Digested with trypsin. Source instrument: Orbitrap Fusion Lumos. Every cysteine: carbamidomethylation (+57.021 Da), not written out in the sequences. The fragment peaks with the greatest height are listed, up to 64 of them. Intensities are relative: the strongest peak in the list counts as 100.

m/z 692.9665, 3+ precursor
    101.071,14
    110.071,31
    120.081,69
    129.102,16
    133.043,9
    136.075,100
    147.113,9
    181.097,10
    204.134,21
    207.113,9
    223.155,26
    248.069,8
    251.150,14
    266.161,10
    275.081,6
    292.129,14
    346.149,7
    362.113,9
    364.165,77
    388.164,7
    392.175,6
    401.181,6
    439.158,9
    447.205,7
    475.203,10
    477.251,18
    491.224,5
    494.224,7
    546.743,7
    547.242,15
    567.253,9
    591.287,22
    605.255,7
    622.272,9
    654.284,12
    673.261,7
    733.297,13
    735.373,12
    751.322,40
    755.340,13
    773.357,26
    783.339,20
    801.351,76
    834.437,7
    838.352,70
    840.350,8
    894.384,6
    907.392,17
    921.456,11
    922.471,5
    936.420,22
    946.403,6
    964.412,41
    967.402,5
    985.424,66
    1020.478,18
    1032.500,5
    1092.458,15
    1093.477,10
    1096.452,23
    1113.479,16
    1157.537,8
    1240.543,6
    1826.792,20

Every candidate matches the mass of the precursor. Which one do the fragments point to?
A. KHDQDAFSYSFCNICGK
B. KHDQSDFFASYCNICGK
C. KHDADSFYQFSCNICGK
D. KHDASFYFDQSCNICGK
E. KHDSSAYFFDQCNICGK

Option C. Matches among the b and y ions: 10 for A, 7 for B, 16 for C, 8 for D and 8 for E.

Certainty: 99%
Interpreted peaks:
- immonium Q, 101.071
- immonium H, 110.071
- immonium F, 120.081
- y1-18, 129.102
- immonium C(cam), 133.043
- immonium Y, 136.075
- y1, 147.113
- y2, 204.134
- internal SC, 248.069
- b2, 266.161
- internal CN, 275.081
- internal YQ, 292.129
- internal SCN, 362.113
- y3, 364.165
- internal CNI, 388.164
- b7-18(2+), 392.175
- b7(2+), 401.181
- internal HDAD, 439.158
- y4, 477.251
- b9(2+), 546.743
- b5, 567.253
- y5, 591.287
- b6, 654.284
- y6, 751.322
- a7, 773.357
- b7-18, 783.339
- b7, 801.351
- y7, 838.352
- y14-17(2+), 840.350
- a8, 936.420
- b8-18, 946.403
- b8, 964.412
- y8-18, 967.402
- y8, 985.424
- y9-17, 1096.452
- y9, 1113.479